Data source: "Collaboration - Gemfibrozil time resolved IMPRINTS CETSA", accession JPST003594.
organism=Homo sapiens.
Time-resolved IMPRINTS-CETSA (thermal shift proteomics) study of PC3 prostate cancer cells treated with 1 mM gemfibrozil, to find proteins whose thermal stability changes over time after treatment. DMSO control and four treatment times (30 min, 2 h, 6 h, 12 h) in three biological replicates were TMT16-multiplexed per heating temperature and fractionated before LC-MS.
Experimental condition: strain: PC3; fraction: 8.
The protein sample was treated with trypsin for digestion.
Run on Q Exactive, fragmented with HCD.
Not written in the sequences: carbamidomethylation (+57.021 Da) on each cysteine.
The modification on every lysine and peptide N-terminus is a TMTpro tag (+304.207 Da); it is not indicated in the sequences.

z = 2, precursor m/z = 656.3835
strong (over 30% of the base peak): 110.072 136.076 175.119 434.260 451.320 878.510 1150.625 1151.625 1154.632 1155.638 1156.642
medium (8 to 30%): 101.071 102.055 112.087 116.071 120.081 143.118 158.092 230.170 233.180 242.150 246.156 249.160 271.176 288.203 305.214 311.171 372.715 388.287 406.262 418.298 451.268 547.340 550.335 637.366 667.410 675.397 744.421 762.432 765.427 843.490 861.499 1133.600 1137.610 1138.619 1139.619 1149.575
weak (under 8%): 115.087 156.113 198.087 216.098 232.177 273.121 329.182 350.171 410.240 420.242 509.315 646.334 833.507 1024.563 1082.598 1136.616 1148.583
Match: EIQSVYIR [99%]
Modified residues: only the fixed ones; Theoretical neutral mass: 1310.7519 Da; Error: +0.4 ppm; Backbone bonds with an ion: 7 of 7; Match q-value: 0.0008; Protein's organism: Homo sapiens
What each peak is: [(175.119, "y1"), (136.076, "imm Y"), (434.260, "b1"), (878.510, "y7"), (762.432, "b4"), (305.214, "tag ion"), (861.499, "b5"), (547.340, "b2"), (744.421, "b4-H2O"), (158.092, "y1-NH3"), (406.262, "a1"), (675.397, "b3"), (271.176, "y2-NH3"), (451.268, "y3"), (288.203, "y2"), (112.087, "imm R-NH3"), (311.171, "internal IQS-H2O"), (765.427, "y6"), (550.335, "y4"), (843.490, "b5-H2O"), (101.071, "imm Q"), (637.366, "y5"), (102.055, "imm E"), (1024.563, "b6"), (833.507, "a5"), (329.182, "internal IQS"), (350.171, "internal SVY")]